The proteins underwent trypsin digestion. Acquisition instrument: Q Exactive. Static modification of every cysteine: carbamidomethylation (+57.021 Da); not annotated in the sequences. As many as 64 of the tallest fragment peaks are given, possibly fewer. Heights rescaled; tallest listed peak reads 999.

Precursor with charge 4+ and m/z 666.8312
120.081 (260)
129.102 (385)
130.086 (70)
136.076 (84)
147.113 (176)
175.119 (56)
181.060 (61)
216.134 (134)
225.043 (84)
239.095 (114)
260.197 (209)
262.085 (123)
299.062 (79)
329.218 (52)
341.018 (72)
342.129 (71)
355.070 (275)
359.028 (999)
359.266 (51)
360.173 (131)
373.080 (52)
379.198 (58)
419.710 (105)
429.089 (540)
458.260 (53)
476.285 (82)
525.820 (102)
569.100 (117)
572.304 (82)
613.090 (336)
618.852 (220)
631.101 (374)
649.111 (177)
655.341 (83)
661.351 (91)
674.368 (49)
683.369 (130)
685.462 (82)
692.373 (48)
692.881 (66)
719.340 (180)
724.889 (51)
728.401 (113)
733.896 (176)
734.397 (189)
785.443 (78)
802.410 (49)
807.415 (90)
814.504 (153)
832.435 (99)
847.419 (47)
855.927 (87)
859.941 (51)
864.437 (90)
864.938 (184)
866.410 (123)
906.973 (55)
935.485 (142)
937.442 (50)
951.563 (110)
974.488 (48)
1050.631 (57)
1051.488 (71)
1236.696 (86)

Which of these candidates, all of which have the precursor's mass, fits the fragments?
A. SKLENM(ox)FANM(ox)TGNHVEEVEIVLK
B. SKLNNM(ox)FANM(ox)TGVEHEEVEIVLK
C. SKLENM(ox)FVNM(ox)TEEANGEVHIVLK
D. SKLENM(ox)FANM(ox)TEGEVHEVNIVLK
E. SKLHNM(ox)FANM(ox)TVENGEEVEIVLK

Option D: SKLENM(ox)FANM(ox)TEGEVHEVNIVLK. Matching the b and y ions to the spectrum gives 16 for A, 5 for B, 10 for C, 24 for D and 5 for E.

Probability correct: 0.99
Assigned peaks: 120.08: Imm-F, 129.10: y1-H2O, 130.09: y1-NH3, 147.11: y1, 216.13: b2, 260.20: y2, 329.22: b3, 359.27: y3, 360.17: b6(2+), 458.26: b4, 476.29: y8(2+), 525.82: y9(2+), 572.30: b5, 618.85: y11(2+), 655.34: b6-CH4SO, 674.37: y12-H2O(2+), 683.37: y12(2+), 685.46: y6, 719.34: b6, 724.89: y13-H2O(2+), 733.90: y13(2+), 734.40: y13(2+) iso1, 802.41: b7-CH4SO, 807.42: y14(2+), 814.50: y7, 832.44: y15-CH4SO(2+), 855.93: y15-NH3(2+), 864.44: y15(2+), 864.94: y15(2+) iso1, 866.41: b7, 937.44: b8, 951.56: y8, 1050.63: y9, 1051.49: b9, 1236.70: y11